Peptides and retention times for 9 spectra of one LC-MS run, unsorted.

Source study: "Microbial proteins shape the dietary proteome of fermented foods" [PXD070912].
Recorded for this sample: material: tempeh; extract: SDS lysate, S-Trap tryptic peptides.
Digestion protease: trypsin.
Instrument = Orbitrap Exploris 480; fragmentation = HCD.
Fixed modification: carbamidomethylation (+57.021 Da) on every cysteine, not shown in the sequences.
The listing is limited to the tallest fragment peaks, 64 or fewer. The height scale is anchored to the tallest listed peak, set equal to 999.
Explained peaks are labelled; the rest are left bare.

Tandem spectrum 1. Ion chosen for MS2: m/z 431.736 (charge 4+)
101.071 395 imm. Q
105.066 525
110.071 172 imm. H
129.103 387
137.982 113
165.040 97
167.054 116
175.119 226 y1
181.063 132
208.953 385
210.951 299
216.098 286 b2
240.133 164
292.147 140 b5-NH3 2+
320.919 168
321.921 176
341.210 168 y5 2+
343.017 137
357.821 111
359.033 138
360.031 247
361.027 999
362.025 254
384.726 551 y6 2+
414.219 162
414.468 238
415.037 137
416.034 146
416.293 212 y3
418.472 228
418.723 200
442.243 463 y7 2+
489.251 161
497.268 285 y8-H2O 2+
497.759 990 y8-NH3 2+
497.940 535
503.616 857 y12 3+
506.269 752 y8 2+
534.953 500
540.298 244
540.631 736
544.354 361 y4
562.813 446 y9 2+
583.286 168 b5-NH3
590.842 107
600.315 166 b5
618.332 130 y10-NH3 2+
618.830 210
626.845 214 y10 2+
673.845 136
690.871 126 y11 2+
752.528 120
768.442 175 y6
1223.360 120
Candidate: SQKQQLQDSHQKIR, very strong
Retention time: 30.2 min

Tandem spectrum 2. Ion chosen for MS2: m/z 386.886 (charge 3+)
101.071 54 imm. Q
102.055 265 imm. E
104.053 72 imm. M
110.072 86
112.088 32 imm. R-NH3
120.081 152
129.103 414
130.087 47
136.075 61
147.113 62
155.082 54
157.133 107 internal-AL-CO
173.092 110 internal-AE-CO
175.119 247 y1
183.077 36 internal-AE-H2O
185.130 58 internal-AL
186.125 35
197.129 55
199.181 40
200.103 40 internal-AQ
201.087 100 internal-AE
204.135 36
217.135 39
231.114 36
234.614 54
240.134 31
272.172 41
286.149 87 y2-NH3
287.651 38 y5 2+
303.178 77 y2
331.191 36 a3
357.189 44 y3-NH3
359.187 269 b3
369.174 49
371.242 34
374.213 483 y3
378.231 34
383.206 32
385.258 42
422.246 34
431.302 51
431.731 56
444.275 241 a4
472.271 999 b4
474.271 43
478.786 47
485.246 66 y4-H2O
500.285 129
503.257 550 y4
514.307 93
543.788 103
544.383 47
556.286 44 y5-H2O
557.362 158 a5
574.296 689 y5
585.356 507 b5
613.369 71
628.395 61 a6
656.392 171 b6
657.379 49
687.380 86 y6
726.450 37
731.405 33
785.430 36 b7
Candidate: RMALLAEAQR, very strong
Retention time: 46.5 min

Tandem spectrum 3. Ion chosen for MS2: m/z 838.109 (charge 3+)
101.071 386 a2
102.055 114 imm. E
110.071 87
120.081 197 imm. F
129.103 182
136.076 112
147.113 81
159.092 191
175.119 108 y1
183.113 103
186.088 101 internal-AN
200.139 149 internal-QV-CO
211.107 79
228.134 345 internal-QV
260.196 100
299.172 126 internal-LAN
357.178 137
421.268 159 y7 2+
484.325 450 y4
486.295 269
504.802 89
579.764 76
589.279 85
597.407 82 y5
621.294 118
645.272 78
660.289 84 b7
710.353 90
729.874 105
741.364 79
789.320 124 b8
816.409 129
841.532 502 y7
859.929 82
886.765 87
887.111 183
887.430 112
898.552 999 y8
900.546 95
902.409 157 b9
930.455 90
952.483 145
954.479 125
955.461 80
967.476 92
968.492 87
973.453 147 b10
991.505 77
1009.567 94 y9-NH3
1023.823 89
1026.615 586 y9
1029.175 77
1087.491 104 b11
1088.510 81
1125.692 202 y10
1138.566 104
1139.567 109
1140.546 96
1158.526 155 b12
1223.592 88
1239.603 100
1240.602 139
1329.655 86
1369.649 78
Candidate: AGDSSLEELANATQVQGPFLPIVR, very strong
Retention time: 112.0 min

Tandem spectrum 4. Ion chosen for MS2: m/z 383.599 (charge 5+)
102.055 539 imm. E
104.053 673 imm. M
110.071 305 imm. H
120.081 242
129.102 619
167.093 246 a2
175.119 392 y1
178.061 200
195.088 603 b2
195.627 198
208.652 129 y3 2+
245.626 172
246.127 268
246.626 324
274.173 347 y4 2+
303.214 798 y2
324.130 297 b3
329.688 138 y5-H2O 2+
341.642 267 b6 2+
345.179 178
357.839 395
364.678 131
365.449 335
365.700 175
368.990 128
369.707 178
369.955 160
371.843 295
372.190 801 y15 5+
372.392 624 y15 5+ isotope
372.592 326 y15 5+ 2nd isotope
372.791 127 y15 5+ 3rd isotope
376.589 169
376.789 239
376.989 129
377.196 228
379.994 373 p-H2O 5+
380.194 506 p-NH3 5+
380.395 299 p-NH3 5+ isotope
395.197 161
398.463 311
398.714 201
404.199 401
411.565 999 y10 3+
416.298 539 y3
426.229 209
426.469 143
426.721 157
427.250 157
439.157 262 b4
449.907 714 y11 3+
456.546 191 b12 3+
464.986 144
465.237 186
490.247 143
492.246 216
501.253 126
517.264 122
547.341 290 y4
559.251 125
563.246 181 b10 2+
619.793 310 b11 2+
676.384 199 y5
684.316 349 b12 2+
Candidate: GHEDKDARDTLEMIKR, very strong
Retention time: 40.8 min

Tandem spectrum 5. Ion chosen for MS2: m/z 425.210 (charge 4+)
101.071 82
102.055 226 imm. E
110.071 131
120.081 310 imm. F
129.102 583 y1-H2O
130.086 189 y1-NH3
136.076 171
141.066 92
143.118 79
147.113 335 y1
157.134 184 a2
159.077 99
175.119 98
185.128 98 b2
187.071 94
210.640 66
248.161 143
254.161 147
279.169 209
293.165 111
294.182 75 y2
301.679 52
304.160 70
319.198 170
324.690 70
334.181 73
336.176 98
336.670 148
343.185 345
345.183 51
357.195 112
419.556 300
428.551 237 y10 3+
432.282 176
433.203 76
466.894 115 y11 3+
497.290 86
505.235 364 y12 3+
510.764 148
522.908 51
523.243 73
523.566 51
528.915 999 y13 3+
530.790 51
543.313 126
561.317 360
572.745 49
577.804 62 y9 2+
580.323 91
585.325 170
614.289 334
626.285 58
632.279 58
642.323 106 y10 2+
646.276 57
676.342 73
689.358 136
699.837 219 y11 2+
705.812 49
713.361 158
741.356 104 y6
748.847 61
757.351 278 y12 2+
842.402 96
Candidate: LADDEREKGNEFFK, very strong
Retention time: 44.1 min

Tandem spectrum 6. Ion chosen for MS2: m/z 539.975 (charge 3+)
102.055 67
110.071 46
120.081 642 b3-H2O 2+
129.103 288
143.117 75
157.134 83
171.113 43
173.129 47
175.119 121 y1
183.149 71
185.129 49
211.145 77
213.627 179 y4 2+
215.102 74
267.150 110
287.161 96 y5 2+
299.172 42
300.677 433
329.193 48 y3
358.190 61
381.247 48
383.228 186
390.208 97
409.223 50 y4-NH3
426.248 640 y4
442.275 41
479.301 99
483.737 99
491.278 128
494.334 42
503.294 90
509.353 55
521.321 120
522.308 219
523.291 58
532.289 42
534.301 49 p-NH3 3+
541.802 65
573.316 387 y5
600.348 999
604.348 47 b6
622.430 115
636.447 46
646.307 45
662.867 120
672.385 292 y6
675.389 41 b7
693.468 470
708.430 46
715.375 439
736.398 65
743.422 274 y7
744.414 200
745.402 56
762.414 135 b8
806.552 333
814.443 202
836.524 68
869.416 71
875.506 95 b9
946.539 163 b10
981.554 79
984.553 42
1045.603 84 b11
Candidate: AKGFSIASLAVFPGPR, very strong
Retention time: 84.9 min

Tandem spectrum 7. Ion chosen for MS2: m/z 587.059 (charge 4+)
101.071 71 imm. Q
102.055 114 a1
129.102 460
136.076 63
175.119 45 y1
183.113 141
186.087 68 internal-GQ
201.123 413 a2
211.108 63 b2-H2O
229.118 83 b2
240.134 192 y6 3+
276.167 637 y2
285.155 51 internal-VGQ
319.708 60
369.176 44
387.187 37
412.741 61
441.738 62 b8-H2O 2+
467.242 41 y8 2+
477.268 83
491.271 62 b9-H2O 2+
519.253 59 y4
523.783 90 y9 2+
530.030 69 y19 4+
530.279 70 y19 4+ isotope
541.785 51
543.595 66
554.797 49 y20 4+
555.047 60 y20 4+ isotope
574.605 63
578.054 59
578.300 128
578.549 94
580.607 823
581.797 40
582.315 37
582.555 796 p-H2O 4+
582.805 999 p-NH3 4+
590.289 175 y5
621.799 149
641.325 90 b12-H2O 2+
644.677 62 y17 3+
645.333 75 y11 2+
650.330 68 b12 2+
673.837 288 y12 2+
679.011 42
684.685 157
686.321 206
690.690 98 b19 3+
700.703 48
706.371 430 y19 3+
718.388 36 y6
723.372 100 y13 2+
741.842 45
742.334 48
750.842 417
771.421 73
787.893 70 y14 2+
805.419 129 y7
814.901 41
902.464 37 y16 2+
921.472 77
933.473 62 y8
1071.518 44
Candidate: EVGQKTKEVGQDIQSKAQDTR, very strong
Retention time: 37.9 min

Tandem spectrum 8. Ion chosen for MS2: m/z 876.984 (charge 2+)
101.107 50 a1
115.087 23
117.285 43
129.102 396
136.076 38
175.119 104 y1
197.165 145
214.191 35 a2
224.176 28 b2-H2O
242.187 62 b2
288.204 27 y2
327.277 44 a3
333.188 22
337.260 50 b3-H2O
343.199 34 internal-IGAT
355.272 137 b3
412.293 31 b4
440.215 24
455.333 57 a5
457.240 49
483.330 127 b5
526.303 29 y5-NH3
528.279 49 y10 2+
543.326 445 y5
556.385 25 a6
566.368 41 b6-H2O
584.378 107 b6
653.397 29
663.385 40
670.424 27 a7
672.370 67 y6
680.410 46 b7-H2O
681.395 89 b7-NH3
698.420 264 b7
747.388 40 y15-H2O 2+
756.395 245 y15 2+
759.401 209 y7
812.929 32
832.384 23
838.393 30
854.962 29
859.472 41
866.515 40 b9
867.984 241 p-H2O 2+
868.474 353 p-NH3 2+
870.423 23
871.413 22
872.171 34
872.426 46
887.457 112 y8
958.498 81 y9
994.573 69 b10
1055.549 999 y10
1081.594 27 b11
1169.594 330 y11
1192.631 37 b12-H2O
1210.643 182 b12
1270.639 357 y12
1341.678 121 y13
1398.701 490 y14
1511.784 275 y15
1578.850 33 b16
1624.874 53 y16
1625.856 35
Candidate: KIIGATNPAQSEPGTIR, very strong
Retention time: 46.1 min

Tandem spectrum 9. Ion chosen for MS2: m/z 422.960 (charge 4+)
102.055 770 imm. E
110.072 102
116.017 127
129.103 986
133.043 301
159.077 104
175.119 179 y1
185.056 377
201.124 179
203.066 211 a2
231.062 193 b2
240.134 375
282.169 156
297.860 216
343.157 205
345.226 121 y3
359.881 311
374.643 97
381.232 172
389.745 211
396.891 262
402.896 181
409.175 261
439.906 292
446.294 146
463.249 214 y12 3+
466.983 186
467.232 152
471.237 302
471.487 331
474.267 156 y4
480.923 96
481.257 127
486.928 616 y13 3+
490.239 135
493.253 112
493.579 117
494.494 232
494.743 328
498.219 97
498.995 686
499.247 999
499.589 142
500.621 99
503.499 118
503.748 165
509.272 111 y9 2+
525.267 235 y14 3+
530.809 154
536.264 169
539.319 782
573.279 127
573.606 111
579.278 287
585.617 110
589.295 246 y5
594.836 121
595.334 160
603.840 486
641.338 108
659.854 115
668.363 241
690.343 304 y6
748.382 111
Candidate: DDADRVAQKTDEAVR, very strong
Retention time: 36.4 min